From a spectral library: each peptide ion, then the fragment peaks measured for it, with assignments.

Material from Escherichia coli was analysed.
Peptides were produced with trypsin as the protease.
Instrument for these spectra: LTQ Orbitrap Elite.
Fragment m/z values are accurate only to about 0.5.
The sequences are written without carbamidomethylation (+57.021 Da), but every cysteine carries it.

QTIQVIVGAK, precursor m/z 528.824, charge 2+
182.00   0.047
183.05   0.042
275.03   0.044 <y3>
276.19   0.014
343.38   0.013
357.39   0.024
374.22   0.065 <y4>
375.26   0.021 <y4 13C>
380.51   0.024
395.02   0.014
454.40   0.074 <b4-NH3>
475.52   0.070
487.30   0.081 <y5>
488.34   0.052
499.82   0.052
502.44   0.035
506.20   0.037
511.17   0.056
512.12   0.021
518.48   0.037
519.83   1.000 <p-H2O++>
520.32   0.457
520.98   0.056
553.07   0.017
553.35   0.039 <b5-NH3>
586.39   0.042 <y6>
607.74   0.020
620.15   0.041
638.67   0.021
652.01   0.030
666.29   0.033 <b6-NH3>
674.75   0.023
713.35   0.015
714.32   0.042 <y7>
714.96   0.016
765.39   0.027 <b7-NH3>
766.42   0.022
828.34   0.017
910.67   0.025
930.19   0.015
Est. probability: 99%